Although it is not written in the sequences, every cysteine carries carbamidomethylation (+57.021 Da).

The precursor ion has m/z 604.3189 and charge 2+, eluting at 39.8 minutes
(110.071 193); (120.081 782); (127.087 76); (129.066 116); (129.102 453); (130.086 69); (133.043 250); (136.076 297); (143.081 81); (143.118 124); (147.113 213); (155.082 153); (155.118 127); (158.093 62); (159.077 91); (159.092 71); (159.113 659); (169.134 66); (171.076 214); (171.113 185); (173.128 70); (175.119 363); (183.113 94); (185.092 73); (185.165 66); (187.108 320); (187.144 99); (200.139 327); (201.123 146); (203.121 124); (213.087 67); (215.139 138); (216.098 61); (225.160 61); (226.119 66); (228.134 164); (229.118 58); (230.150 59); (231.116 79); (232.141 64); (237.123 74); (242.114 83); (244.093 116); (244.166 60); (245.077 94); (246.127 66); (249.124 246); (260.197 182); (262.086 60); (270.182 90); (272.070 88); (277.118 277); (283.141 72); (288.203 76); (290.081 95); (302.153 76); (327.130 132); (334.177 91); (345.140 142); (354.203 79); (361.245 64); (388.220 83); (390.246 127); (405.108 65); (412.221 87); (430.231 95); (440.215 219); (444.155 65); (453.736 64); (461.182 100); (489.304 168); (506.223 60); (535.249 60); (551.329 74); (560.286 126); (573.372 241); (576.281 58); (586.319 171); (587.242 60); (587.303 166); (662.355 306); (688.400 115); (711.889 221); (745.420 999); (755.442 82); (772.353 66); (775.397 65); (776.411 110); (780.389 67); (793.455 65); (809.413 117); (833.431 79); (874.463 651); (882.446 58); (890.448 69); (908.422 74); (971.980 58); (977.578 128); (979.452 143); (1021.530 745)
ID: SVFEGDSVVLR
Confidence in the match: 99%
Competing matches: none
Mods: none | Precursor mass error: -1.0 ppm | Explained intensity: 33% | Neutral mass: 1206.623 Da | Order not fixed by the main ion series: S1-V2, S7-V9
Ions assigned:
y1 175.119
y2 288.203
y5 573.372
y6 688.400
y7 745.420
y8 874.463
y9 1021.530
b2 187.108
b3 334.177
y1-NH3 158.093
a2 159.113
imm. F 120.081

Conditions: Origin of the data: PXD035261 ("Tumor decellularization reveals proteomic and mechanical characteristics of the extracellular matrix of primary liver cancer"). The specimen is from Homo sapiens. enzyme=trypsin. How were the spectra acquired? On Orbitrap Fusion Lumos, using HCD.